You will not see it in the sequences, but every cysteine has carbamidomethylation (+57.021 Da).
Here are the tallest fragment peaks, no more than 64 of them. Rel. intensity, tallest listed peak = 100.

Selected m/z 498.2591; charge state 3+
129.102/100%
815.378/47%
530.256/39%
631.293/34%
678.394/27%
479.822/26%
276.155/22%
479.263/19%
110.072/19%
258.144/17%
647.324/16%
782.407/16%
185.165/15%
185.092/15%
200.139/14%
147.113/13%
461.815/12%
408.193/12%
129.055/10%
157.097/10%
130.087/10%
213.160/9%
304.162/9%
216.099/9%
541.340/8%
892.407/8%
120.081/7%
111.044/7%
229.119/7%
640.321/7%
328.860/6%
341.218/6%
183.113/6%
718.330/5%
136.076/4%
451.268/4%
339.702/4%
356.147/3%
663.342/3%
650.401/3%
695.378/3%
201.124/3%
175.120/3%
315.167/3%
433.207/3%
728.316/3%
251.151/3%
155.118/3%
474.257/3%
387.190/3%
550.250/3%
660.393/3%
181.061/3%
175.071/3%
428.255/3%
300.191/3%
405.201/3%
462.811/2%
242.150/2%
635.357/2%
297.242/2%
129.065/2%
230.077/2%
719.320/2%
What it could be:
  AKDLLHPSPEEEK (almost certain, 99%)
PTMs: none
Elemental formula: C65H105N17O23
Theoretical neutral mass: 1491.7569 Da
Protein match: Small ribosomal subunit protein eS27 (RPS27, P42677)
Protein positions: 4-16
Measured neutral mass: 1491.755 Da
Order not shown by the fragments: A1-K2, P9-E10
Fragment annotation:
110.072  imm. H
129.102  y_1-H2O+
130.087  y_1-NH3+
147.113  y_1+
183.113  b_2-NH3+
200.139  b_2+
258.144  y_2-H2O+
276.155  y_2+
315.167  b_3+
339.702  b_6++
356.147  int(PEE)
387.190  y_3-H2O+
405.201  y_3+
408.193  y_7++
428.255  b_4+
479.263  int(DLLH)
541.340  b_5+
631.293  y_5+
647.324  y_11++
650.401  a_6+
678.394  b_6+
718.330  y_6+
815.378  y_7+

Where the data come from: Sampled organism(s): Homo sapiens. Fragment ions were generated by HCD.